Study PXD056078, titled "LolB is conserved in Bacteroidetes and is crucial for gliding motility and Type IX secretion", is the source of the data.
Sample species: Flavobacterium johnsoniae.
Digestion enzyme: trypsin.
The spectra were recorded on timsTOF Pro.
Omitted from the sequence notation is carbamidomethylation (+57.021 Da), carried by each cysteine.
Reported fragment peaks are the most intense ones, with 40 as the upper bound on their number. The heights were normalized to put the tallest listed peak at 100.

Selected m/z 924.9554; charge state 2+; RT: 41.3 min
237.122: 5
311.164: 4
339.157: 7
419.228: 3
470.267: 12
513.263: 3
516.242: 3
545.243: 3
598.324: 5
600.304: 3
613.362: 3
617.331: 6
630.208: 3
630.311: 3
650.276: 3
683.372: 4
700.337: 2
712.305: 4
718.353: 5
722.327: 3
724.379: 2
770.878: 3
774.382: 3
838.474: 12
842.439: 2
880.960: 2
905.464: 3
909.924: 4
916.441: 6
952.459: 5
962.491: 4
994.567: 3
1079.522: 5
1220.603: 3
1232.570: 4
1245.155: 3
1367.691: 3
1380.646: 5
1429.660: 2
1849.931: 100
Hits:
1. ENILFGNETLNNDDLK, probability 60%
Precursor neutral mass: 1847.896 Da
Ions assigned: 470.267 b4, 617.331 b5, 916.441 precursor-NH3^2, 1232.570 y11, 600.304 b5-NH3, 700.337 y6-H2O